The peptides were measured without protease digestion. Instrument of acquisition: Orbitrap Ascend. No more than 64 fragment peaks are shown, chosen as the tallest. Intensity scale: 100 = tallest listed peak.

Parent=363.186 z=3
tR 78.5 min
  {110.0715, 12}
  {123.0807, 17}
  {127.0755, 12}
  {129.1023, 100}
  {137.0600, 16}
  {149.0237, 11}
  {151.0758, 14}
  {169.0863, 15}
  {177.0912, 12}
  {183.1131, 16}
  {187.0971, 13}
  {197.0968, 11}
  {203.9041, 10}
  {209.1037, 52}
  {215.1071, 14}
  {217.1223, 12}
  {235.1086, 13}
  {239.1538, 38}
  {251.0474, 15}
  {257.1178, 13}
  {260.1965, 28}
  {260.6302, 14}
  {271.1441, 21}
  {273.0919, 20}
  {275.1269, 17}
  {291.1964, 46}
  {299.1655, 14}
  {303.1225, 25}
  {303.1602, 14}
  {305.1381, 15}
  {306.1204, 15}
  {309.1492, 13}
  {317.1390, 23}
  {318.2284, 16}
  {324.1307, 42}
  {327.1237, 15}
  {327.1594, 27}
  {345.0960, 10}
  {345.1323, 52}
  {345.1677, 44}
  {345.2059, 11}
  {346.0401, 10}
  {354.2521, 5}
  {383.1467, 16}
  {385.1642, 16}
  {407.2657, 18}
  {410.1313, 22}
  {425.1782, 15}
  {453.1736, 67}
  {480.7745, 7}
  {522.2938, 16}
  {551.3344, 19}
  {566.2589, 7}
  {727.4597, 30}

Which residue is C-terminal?
The residue is leucine or isoleucine (L/I).

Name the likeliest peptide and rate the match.
AHDELDFKL - 99%

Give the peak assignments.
{"y2": 260.1965, "y3": 407.2657, "y4": 522.2938, "b2": 209.1037, "b3": 324.1307, "b4": 453.1736, "b5": 566.2589, "b3-H2O": 306.1204, "a4": 425.1782, "immonium H": 110.0715}

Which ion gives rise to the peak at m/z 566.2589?
The peak at m/z 566.2589 is b5: the first 5 residues (AHDEL), charge 1+.

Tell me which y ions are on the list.
y2, y3 and y4.